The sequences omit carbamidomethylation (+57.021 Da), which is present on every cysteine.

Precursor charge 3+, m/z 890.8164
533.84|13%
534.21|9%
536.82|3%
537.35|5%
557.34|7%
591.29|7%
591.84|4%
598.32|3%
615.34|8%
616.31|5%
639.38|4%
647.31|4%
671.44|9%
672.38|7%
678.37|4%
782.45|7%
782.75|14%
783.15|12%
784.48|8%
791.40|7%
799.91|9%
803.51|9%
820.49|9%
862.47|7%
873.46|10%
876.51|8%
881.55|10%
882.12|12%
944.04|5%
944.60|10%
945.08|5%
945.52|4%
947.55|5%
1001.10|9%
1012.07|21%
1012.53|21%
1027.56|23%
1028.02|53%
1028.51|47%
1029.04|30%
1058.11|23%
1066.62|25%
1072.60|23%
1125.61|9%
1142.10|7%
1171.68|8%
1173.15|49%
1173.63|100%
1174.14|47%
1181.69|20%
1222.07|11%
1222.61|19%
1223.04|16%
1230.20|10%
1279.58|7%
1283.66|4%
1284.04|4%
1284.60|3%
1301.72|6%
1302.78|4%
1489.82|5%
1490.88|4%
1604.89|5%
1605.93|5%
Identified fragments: y10^2+ 533.84, y5 557.34, y6 671.44, b7 782.45, y7 784.48, y23^3+ 820.49, b8 881.55, b18^2+ 944.04, y18^2+ 945.08, y10 1066.62, y22^2+ 1173.15, y11 1181.69, b12 1301.72, b12 isotope 1302.78, b14 1489.82, b14 isotope 1490.88, b15 1604.89, b15 isotope 1605.93
ID: IVIPMDIVVHAIGMDPNALNPEIAK 90%
Modifications: none | Elemental formula: C120H200N30O34S2 | Share of listed intensity explained: 23% | Bond coverage: 10 of 24 | Specificity: one end was not made by the enzyme | Residues whose order the peaks leave open: I1-V2, P4-I7, V9-I12, G13-M14, P16-A18, P21-K25

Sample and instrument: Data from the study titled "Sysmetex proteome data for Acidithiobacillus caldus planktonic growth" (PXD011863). In terms of species, the sample is from Acidithiobacillus caldus. Sample details: material: planktonic cells. The sample was digested using trypsin. Spectrometer: LTQ Orbitrap Elite. Fragment m/z values are accurate only to about 0.5.